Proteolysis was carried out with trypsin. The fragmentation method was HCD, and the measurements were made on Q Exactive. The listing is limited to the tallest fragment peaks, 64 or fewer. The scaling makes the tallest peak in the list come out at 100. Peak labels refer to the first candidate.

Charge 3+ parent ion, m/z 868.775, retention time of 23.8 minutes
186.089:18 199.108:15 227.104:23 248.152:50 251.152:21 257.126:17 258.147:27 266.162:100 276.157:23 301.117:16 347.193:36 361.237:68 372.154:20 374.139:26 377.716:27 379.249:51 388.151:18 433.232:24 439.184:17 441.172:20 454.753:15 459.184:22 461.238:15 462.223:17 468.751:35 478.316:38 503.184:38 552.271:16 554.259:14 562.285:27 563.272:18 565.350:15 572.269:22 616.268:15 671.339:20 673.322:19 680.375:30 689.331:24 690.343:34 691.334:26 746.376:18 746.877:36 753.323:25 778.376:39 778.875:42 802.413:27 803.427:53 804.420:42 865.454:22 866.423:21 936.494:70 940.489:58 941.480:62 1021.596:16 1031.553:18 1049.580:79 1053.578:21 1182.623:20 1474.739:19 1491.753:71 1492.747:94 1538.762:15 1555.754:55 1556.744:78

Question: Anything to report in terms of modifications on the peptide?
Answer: Yes. On the peptide: oxidation on M13.

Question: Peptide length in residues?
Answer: A total of 23 residues.

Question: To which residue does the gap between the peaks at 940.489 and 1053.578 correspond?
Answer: The interval measures 113.089 and matches leucine or isoleucine (L/I), residue mass 113.084.

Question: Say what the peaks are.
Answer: 276.157 -> y2; 347.193 -> y3; 461.238 -> y4; 562.285 -> y5; 690.343 -> y6; 803.427 -> y7; 940.489 -> y8; 1053.578 -> y9; 1182.623 -> y10; 1555.754 -> y13; 778.376 -> y13++; 266.162 -> b2; 379.249 -> b3; 478.316 -> b4; 565.350 -> b5; 680.375 -> b6; 865.454 -> b8; 433.232 -> b8++; 936.494 -> b9; 468.751 -> b9++; 1049.580 -> b10; 258.147 -> y2-H2O; 673.322 -> y6-NH3; 1491.753 -> y13-CH4SO; 746.376 -> y13-CH4SO++; 248.152 -> b2-H2O; 361.237 -> b3-H2O; 186.089 -> int(GQ); 199.108 -> int(PE-CO); 227.104 -> int(PE); 251.152 -> int(IH); 257.126 -> int(GQA); 301.117 -> int(DGQ); 372.154 -> int(DGQA); 374.139 -> int(PEM[+15.9949]); 388.151 -> int(SDGQ); 503.184 -> int(PEM[+15.9949]E); 616.268 -> int(PEM[+15.9949]EI); 753.323 -> int(PEM[+15.9949]EIH); 778.875 -> y13++ 13C; 1492.747 -> y13-CH4SO 13C; 1556.744 -> y13 13C

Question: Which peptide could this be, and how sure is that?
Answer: HKLVSDGQALPEM[+15.9949]EIHLQTNAEK, very high, 99%

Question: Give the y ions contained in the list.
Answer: y2, y3, y4, y5, y6, y7, y8, y9, y10 and y13.

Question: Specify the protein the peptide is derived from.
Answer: Heat shock protein 75 kDa, mitochondrial (TRAP1, Q12931), residues 129 to 151.

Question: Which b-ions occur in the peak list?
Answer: b2, b3, b4, b5, b6, b8, b9 and b10.